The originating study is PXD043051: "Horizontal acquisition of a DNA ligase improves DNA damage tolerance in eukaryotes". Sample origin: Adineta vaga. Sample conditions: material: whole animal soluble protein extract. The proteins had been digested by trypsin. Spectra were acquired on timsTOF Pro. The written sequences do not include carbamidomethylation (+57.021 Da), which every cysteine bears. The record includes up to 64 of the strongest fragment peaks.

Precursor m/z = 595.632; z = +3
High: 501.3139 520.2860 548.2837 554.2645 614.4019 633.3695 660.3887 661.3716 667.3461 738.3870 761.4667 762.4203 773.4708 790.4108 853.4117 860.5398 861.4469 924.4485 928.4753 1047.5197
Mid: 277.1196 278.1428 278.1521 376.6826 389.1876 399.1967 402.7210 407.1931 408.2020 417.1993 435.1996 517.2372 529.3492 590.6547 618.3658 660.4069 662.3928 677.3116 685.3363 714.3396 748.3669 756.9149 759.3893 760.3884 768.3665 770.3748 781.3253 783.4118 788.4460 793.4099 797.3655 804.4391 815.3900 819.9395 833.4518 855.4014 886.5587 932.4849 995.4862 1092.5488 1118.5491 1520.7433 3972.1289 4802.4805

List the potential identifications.
1. YRDLIEAADAIFEMK	very high

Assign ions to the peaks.
277.1196	int FE
278.1521	y2
389.1876	y3-H2O
407.1931	y3
435.1996	b3
520.2860	a4
548.2837	b4
554.2645	y4
633.3695	a5
661.3716	b5
667.3461	y5
738.3870	y6
762.4203	a6
790.4108	b6
833.4518	a7
853.4117	y7
861.4469	b7
924.4485	y8
932.4849	b8
995.4862	y9
1047.5197	b9
1118.5491	b10

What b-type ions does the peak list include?
b3, b4, b5, b6, b7, b8, b9 and b10.

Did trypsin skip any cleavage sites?
Cleavage did not occur after R2; the total is 1.

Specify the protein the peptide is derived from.
Conserved oligomeric Golgi complex subunit 1 (EDS130_LOCUS13619, A0A814F361, Adineta ricciae), residues 46 to 60; it is shared, with other genes numbering 8.